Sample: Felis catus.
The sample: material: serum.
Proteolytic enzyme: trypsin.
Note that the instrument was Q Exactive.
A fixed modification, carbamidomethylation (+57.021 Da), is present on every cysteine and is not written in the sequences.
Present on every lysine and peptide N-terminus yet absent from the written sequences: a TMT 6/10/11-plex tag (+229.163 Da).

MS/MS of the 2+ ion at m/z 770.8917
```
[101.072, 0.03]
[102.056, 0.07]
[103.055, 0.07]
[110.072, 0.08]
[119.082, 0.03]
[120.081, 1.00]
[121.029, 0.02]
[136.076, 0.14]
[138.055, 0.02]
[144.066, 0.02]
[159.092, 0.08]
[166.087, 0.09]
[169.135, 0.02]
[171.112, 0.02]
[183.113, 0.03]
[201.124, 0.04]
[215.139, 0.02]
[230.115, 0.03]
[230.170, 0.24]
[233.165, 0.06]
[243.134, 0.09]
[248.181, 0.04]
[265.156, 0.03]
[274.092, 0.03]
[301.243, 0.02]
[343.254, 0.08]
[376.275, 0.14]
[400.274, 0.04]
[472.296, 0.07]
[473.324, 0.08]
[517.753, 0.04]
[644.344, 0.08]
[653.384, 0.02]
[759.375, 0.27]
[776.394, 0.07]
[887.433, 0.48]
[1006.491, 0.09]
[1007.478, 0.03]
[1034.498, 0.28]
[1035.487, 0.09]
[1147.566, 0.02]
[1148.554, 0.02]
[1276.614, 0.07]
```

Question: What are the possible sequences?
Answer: LEGDDQFLEVF - confident

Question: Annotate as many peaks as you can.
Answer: imm(Q) at 101.072, imm(E) at 102.056, imm(F) at 120.081, y1 at 166.087, LE-CO internal at 215.139, cleaved tag at 230.170, LE internal at 243.134, y2 at 265.156, b1 at 343.254, b2 at 472.296, b4 at 644.344, b5 at 759.375, b6 at 887.433, b7 at 1034.498, b8 at 1147.566, b9 at 1276.614

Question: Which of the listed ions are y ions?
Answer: y1 and y2.

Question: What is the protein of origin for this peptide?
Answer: Ig-like domain-containing protein (A1BG, A0ABI8APP3), residues 155 to 165.

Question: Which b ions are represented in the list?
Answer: b1, b2, b4, b5, b6, b7, b8 and b9.